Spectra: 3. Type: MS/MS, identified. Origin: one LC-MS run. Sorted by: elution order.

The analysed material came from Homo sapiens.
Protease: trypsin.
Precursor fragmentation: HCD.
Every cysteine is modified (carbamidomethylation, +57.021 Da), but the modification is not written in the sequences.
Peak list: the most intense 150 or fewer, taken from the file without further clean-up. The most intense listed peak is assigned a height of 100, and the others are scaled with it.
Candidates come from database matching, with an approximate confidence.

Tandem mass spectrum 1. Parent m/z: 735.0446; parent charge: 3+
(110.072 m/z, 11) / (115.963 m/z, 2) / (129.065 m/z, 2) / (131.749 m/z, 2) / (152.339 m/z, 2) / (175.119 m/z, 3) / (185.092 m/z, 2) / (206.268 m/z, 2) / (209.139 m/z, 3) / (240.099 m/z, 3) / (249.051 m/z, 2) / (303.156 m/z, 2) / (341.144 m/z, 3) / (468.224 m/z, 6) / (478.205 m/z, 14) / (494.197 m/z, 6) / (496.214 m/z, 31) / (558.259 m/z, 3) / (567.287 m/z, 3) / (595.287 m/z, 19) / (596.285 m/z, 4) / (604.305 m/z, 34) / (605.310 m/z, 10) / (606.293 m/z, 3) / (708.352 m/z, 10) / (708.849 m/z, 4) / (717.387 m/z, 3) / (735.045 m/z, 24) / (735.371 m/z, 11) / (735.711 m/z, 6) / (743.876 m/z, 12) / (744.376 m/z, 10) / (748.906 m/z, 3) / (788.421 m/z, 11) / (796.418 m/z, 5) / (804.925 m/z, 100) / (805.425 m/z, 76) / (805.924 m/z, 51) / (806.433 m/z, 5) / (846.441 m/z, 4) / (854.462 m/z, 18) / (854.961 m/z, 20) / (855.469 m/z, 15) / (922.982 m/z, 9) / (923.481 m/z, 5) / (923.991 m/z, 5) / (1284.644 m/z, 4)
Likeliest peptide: (ac)-SQTHVPNREPVQALPSSASR, 90%
Modified residues: acetylation on the N-terminus; Error: -1.0 ppm; Protein: RNA polymerase II elongation factor ELL3 (ELL3, Q9HB65); Residues: 191-210; Protein's organism: Homo sapiens
Matched peaks: 804.925 y15^2 | 805.425 y15^2 M+1 | 805.924 y15^2 M+2 | 604.305 y6 | 496.214 b4 | 735.045 precursor^3 | 854.961 y16^2 M+1 | 595.287 b5 | 854.462 y16^2 | 855.469 y16^2 M+2 | 478.205 b4-H2O | 743.876 b13^2 | 110.072 immonium H | 788.421 y8 | 708.352 b12^2 | 605.310 y6 M+1 | 744.376 b13^2 M+1 | 922.982 y17^2 | 806.433 y15^2 M+3 | 923.481 y17^2 M+1 | 923.991 y17^2 M+2 | 796.418 y15-NH3^2 | 708.849 b12^2 M+1 | 596.285 b5 M+1 | 240.099 b2-H2O | 567.287 a5 | 717.387 y7 | 175.119 y1 | 341.144 b3-H2O | 185.092 int(PS)

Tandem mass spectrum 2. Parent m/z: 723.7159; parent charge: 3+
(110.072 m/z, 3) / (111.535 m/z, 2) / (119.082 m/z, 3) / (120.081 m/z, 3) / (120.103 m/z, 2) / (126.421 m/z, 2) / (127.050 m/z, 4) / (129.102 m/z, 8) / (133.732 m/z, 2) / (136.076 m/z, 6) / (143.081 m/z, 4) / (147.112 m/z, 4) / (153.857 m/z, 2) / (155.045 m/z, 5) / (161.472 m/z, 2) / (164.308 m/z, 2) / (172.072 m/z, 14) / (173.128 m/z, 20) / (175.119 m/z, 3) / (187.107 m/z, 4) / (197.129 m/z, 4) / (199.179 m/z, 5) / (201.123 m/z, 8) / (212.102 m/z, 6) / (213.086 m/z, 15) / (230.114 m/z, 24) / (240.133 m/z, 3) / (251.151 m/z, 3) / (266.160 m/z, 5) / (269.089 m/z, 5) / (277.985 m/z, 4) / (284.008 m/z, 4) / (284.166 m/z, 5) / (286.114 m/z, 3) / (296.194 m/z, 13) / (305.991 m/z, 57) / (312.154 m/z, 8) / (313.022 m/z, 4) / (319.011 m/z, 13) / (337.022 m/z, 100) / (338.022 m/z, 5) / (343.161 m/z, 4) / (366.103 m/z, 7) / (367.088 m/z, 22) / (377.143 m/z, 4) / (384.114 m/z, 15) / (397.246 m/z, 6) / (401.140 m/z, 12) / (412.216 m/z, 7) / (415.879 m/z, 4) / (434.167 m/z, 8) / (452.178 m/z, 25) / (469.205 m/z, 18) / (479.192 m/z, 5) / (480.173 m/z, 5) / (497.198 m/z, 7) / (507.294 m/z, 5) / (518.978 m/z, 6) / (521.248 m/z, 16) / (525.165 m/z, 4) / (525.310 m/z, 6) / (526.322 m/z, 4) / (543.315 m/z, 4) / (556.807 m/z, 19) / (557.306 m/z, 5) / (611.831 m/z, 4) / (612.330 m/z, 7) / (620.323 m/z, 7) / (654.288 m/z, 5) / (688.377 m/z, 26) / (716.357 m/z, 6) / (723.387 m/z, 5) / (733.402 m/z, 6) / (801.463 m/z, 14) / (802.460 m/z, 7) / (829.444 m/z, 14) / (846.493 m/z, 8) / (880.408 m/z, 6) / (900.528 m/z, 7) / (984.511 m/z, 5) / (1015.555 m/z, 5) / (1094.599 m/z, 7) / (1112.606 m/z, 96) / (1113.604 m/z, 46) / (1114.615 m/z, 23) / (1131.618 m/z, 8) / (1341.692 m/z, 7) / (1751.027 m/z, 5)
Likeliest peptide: GNNDILSITQPDVIYQIHK as its M+1 isotope, 90%
Modified residues: none; Protein: Methionine synthase (MTR, Q99707); Residues: 65-83; Protein's organism: Homo sapiens
Matched peaks: 1112.606 y9 | 1113.604 y9 M+1 | 688.377 y5 | 1114.615 y9 M+2 | 556.807 y9^2 | 384.114 b4-NH3 | 801.463 y6 | 172.072 b2 | 401.140 b4 | 129.102 y1-H2O | 312.154 int(PDV) | 612.330 y10-H2O^2 M+1 | 900.528 y7 | 802.460 y6 M+1 | 497.198 b5-NH3 | 1094.599 y9-H2O | 716.357 int(PDVIYQ) | 136.076 immonium Y | 525.310 y4 | 266.160 y2-H2O | 723.387 precursor^3 | 269.089 b3-NH3 | 155.045 b2-NH3 | 1015.555 y8 | 557.306 y9^2 M+1 | 611.831 y10-H2O^2 | 147.112 y1 | 343.161 int(NDI) | 286.114 b3 | 110.072 immonium H

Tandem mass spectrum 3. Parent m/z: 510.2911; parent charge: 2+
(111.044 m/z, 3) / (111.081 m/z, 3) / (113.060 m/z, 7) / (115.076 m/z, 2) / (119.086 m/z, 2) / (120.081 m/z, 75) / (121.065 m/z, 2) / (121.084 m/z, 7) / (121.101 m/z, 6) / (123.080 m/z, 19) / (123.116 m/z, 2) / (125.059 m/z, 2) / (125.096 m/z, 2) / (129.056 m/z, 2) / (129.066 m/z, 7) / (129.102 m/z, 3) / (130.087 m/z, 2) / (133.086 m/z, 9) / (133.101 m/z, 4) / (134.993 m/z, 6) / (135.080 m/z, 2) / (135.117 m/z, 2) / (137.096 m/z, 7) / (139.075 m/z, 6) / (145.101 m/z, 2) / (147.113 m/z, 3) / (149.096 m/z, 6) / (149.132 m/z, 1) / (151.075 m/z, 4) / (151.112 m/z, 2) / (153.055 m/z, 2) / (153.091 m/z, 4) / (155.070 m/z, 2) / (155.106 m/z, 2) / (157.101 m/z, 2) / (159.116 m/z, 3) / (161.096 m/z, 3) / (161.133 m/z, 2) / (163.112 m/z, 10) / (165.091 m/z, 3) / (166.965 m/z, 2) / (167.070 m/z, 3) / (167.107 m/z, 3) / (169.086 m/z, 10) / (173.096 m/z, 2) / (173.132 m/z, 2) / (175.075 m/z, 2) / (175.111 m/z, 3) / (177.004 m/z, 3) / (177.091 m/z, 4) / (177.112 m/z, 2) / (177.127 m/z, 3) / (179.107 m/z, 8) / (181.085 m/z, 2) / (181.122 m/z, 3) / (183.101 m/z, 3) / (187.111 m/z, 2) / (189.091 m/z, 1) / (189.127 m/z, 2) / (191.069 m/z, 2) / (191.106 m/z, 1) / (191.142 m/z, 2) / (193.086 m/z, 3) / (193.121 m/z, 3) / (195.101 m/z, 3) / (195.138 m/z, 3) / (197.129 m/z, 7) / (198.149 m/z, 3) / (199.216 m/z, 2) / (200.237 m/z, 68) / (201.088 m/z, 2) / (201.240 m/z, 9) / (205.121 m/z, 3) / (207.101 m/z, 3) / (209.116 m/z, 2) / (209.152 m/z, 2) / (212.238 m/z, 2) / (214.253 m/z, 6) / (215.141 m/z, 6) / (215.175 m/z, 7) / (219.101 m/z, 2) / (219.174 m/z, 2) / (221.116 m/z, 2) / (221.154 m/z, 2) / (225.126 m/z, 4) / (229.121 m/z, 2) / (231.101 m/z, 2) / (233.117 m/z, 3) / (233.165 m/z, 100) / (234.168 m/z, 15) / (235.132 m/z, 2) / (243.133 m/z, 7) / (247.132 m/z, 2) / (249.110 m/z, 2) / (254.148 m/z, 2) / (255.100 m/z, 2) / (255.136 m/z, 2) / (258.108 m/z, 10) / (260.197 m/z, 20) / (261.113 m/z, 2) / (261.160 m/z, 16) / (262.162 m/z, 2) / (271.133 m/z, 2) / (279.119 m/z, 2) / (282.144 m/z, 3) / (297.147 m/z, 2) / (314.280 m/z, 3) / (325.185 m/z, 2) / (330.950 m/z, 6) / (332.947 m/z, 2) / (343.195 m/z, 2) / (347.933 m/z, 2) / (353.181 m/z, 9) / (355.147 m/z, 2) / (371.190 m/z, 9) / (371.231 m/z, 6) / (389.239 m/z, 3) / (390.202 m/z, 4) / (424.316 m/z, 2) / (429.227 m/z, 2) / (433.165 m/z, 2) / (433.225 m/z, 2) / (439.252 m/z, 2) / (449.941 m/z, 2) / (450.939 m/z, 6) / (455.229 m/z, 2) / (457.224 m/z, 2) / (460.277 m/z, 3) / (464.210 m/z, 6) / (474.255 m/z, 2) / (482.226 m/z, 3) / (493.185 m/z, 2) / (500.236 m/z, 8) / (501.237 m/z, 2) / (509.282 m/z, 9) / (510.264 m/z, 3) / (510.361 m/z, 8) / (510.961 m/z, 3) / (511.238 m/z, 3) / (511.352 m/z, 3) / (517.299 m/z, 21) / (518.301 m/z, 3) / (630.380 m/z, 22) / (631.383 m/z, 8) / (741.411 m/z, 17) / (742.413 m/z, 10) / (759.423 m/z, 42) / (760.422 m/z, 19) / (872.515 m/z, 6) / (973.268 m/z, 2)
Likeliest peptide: FIELGAEIK, 99%
Modified residues: none; Error: -2.2 ppm; Protein: RNA polymerase II elongation factor ELL3 (ELL3, Q9HB65); Residues: 328-336; Protein's organism: Homo sapiens
Matched peaks: 233.165 a2 | 120.081 immonium F | 759.423 y7 | 630.380 y6 | 517.299 y5 | 260.197 y2 | 760.422 y7 M+1 | 741.411 y7-H2O | 261.160 b2 | 234.168 a2 M+1 | 742.413 y7-H2O M+1 | 258.108 int(GAE) | 371.190 int(ELGA) | 631.383 y6 M+1 | 243.133 int(IE) | 121.084 immonium F M+1 | 129.066 int(GA) | 872.515 y8 | 371.231 y3-H2O | 215.141 int(IE-CO) | 390.202 b3 | 147.113 y1 | 518.301 y5 M+1 | 129.102 y1-H2O | 389.239 y3 | 460.277 y4 | 130.087 y1-NH3 | 201.088 int(AE) | 262.162 b2 M+1